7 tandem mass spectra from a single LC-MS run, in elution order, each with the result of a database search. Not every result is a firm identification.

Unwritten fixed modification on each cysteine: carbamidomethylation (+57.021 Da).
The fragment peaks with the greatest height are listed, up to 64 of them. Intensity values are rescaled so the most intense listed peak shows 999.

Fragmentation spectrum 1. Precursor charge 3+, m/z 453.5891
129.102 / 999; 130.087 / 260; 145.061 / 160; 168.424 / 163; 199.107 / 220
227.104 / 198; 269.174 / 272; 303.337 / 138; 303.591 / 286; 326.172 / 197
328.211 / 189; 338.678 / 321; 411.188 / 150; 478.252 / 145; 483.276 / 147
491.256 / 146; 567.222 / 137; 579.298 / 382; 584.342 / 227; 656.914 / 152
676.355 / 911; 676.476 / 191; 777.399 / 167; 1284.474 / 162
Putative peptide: KKPEVTPTETTK (confidence 0.90)
Explained intensity: 60% | Bonds covered: 5 of 11 | Protein match: Polar tube protein 2 (H312_03393, A0A059EWU7) | Residues the ladder does not order: P3-V5, E9-K12
Ions assigned:
129.102 / 999 "b2++"; 130.087 / 260 "y1-NH3"; 145.061 / 160 "?"; 168.424 / 163 "?"; 199.107 / 220 "int. TP"
227.104 / 198 "int. PE"; 269.174 / 272 "?"; 303.337 / 138 "?"; 303.591 / 286 "?"; 326.172 / 197 "int. PEV"
328.211 / 189 "?"; 338.678 / 321 "y6++"; 411.188 / 150 "?"; 478.252 / 145 "y4"; 483.276 / 147 "?"
491.256 / 146 "?"; 567.222 / 137 "?"; 579.298 / 382 "y5"; 584.342 / 227 "?"; 656.914 / 152 "?"
676.355 / 911 "y6"; 676.476 / 191 "?"; 777.399 / 167 "y7"; 1284.474 / 162 "?"

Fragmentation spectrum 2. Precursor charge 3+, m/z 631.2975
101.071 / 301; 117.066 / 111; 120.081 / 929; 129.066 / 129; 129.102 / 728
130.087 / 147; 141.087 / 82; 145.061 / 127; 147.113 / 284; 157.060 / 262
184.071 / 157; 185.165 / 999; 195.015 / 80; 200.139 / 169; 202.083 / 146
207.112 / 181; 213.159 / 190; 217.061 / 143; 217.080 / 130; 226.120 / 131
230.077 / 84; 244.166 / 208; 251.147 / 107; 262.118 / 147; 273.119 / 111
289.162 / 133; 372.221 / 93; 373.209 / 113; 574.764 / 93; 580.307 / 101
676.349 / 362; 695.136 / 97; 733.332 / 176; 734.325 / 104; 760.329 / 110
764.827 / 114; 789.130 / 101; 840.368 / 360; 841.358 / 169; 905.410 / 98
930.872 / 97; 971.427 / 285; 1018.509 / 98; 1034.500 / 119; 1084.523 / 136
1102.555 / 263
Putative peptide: VIGSQYCLTHSGCGPGAK (confidence 0.90)
Explained intensity: 44% | Bonds covered: 6 of 17 | Protein match: Uncharacterized protein (H312_01102, A0A059F3G4) | Residues the ladder does not order: V1-I2, G3-C7, T9-H10, S11-G14, P15-A17
Ions assigned:
101.071 / 301 "immonium Q"; 117.066 / 111 "?"; 120.081 / 929 "?"; 129.066 / 129 "?"; 129.102 / 728 "y1-H2O"
130.087 / 147 "y1-NH3"; 141.087 / 82 "?"; 145.061 / 127 "?"; 147.113 / 284 "y1"; 157.060 / 262 "?"
184.071 / 157 "?"; 185.165 / 999 "a2"; 195.015 / 80 "?"; 200.139 / 169 "y2-H2O"; 202.083 / 146 "?"
207.112 / 181 "?"; 213.159 / 190 "b2"; 217.061 / 143 "?"; 217.080 / 130 "?"; 226.120 / 131 "int. PGA"
230.077 / 84 "?"; 244.166 / 208 "?"; 251.147 / 107 "?"; 262.118 / 147 "?"; 273.119 / 111 "int. GSQ"
289.162 / 133 "?"; 372.221 / 93 "y4"; 373.209 / 113 "?"; 574.764 / 93 "?"; 580.307 / 101 "?"
676.349 / 362 "?"; 695.136 / 97 "?"; 733.332 / 176 "y8"; 734.325 / 104 "?"; 760.329 / 110 "?"
764.827 / 114 "?"; 789.130 / 101 "?"; 840.368 / 360 "y16++"; 841.358 / 169 "?"; 905.410 / 98 "?"
930.872 / 97 "?"; 971.427 / 285 "y10"; 1018.509 / 98 "?"; 1034.500 / 119 "?"; 1084.523 / 136 "y11"
1102.555 / 263 "?"

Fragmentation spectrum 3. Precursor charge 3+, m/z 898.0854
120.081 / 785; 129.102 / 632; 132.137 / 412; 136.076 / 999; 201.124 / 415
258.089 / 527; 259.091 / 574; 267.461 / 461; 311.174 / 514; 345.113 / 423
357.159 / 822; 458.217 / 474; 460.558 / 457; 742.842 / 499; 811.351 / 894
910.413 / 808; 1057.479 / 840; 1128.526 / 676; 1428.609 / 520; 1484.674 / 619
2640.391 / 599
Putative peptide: QTVEEAAYVNTPCVAFVNSDNSFK selected as M+2 (confidence 0.90)
Explained intensity: 71% | Bonds covered: 6 of 23 | Protein match: Small ribosomal subunit protein uS2 (H312_01630, A0A059F1D3) | Residues the ladder does not order: Q1-E4, E5-T11, P12-V14, N18-K24
Ions assigned:
120.081 / 785 "immonium F"; 129.102 / 632 "y1-H2O"; 132.137 / 412 "?"; 136.076 / 999 "immonium Y"; 201.124 / 415 "int. TV"
258.089 / 527 "int. PC"; 259.091 / 574 "int. EE"; 267.461 / 461 "?"; 311.174 / 514 "b3-H2O"; 345.113 / 423 "?"
357.159 / 822 "?"; 458.217 / 474 "b4"; 460.558 / 457 "?"; 742.842 / 499 "y13++"; 811.351 / 894 "y7"
910.413 / 808 "y8"; 1057.479 / 840 "y9"; 1128.526 / 676 "y10"; 1428.609 / 520 "?"; 1484.674 / 619 "y13"
2640.391 / 599 "?"

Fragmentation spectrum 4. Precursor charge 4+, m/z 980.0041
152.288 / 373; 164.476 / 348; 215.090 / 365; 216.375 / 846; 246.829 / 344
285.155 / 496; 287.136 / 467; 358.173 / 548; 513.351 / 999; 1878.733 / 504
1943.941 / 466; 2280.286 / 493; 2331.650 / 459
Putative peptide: TANAVVDEN(deam)GSIM(ox)IHTLEGAMNAQEIPIRPVDKPLR (confidence 0.40) or TANAVVDENGSIM(ox)IHTLEGAMN(deam)AQEIPIRPVDKPLR (confidence 0.05) or TANAVVDENGSIMIHTLEGAM(ox)NAQEIPIRPVDKPLR selected as M+1 (confidence 0.05) or TANAVVDENGSIM(ox)IHTLEGAMNAQEIPIRPVDKPLR selected as M+1 (confidence 0.05)
Ions assigned for the leading candidate:
152.288 / 373 "?"; 164.476 / 348 "?"; 215.090 / 365 "?"; 216.375 / 846 "?"; 246.829 / 344 "?"
285.155 / 496 "int. NAV"; 287.136 / 467 "b3"; 358.173 / 548 "b4"; 513.351 / 999 "y4"; 1878.733 / 504 "?"
1943.941 / 466 "?"; 2280.286 / 493 "?"; 2331.650 / 459 "?"

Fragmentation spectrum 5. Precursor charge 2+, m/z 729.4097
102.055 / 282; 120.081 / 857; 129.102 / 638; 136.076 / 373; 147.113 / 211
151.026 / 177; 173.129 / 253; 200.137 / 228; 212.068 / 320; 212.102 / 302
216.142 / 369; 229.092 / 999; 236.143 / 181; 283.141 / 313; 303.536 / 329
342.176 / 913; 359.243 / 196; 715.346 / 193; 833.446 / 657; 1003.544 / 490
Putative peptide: NNLLGIPNAFSGIK (confidence 0.90)
Explained intensity: 69% | Bonds covered: 5 of 13 | Protein match: Alanine--tRNA ligase (H312_02481, A0A059EZG4) | Residues the ladder does not order: G5-I6, P7-I13
Ions assigned:
102.055 / 282 "?"; 120.081 / 857 "immonium F"; 129.102 / 638 "y1-H2O"; 136.076 / 373 "?"; 147.113 / 211 "y1"
151.026 / 177 "?"; 173.129 / 253 "?"; 200.137 / 228 "?"; 212.068 / 320 "b2-NH3"; 212.102 / 302 "int. PN"
216.142 / 369 "?"; 229.092 / 999 "b2"; 236.143 / 181 "?"; 283.141 / 313 "int. PNA"; 303.536 / 329 "?"
342.176 / 913 "b3"; 359.243 / 196 "?"; 715.346 / 193 "?"; 833.446 / 657 "y8"; 1003.544 / 490 "y10"

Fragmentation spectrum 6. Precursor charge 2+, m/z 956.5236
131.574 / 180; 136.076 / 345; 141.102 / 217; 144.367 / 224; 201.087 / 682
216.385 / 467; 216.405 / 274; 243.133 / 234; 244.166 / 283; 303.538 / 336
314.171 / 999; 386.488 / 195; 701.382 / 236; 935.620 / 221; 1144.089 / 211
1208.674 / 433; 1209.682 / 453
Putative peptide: AELIYNPDGTPIAVLTPK (confidence 0.60)
Ions assigned:
131.574 / 180 "?"; 136.076 / 345 "immonium Y"; 141.102 / 217 "?"; 144.367 / 224 "?"; 201.087 / 682 "b2"
216.385 / 467 "?"; 216.405 / 274 "?"; 243.133 / 234 "int. EL"; 244.166 / 283 "y2"; 303.538 / 336 "?"
314.171 / 999 "b3"; 386.488 / 195 "?"; 701.382 / 236 "?"; 935.620 / 221 "?"; 1144.089 / 211 "?"
1208.674 / 433 "y12"; 1209.682 / 453 "y12 13C"

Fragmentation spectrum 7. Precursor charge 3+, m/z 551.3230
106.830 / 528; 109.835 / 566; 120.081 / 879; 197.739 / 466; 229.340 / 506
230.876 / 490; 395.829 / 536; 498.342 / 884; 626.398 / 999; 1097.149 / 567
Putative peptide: QLAQIMELVQLPLR (confidence 0.60)
Ions assigned:
106.830 / 528 "?"; 109.835 / 566 "?"; 120.081 / 879 "?"; 197.739 / 466 "?"; 229.340 / 506 "?"
230.876 / 490 "?"; 395.829 / 536 "?"; 498.342 / 884 "y4"; 626.398 / 999 "y5"; 1097.149 / 567 "?"

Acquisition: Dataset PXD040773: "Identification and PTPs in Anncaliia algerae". Sample from Anncaliia algerae. Sample conditions: material: purified polar tubes from germinated spores; extract: total extract: 2.5% SDS with 100 mM DTT. Digest: trypsin. These are HCD spectra acquired on Q Exactive HF.